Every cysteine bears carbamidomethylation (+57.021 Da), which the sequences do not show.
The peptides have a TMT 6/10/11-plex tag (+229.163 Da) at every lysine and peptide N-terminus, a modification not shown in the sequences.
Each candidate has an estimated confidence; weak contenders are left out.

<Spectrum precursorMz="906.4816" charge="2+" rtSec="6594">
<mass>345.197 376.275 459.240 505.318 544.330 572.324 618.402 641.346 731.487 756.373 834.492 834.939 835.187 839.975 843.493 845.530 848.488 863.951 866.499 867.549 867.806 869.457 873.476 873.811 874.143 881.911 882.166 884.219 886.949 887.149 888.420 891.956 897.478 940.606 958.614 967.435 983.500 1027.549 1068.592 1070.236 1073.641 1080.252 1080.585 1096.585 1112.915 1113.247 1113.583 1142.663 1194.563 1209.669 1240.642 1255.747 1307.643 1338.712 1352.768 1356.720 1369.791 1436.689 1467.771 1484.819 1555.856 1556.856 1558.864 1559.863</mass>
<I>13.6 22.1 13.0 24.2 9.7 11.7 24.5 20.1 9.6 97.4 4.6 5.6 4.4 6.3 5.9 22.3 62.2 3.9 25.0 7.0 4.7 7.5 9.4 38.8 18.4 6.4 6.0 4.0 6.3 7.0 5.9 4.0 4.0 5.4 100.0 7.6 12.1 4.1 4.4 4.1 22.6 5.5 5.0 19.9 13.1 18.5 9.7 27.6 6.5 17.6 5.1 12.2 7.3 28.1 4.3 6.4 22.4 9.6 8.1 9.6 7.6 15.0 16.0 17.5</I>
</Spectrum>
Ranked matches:
  DNIS(+79.97)DINIIEK, probability 99%
Modifications: phosphorylation on S4 | Molecular formula: C70[13C]8H133N16[15N]2O28P | Calculated mass: 1810.9483 Da | Protein: Ran-binding protein, putative (PF3D7_1353400, Q8IDG6) | Order not shown by the fragments: none
Peak labels: [(376.275, "y1"), (505.318, "y2"), (618.402, "y3"), (731.487, "y4"), (845.530, "y5"), (958.614, "y6"), (1073.641, "y7"), (1240.642, "y8"), (1467.771, "y10"), (345.197, "b1"), (459.240, "b2"), (572.324, "b3"), (967.435, "b6"), (1194.563, "b8"), (1307.643, "b9"), (1436.689, "b10"), (940.606, "y6-H2O"), (1142.663, "y8-H3PO4"), (1255.747, "y9-H3PO4"), (1369.791, "y10-H3PO4"), (641.346, "b4-H3PO4"), (756.373, "b5-H3PO4"), (869.457, "b6-H3PO4"), (983.500, "b7-H3PO4"), (1096.585, "b8-H3PO4"), (1209.669, "b9-H3PO4"), (1338.712, "b10-H3PO4"), (544.330, "a3"), (897.478, "parent-H2O++")]

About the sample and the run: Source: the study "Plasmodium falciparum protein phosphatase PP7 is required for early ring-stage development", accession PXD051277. The sample was sourced from Plasmodium falciparum 3D7. Conditions of this sample: strain: 3D7 DiCre PP7-HA:loxP; material: schizonts (saponin-lysed parasite pellet); medium: RPMI 1640 with Albumax II in human erythrocytes; extract: SMOAC phosphopeptide enrichment, basic reversed-phase fractionation; tmt channels: vehicle (DMSO) vs rapamycin-induced PP7 disruption, 5 each; fraction: fraction 4. The protease used was trypsin. Fragmentation by CID; spectra measured on Orbitrap Eclipse.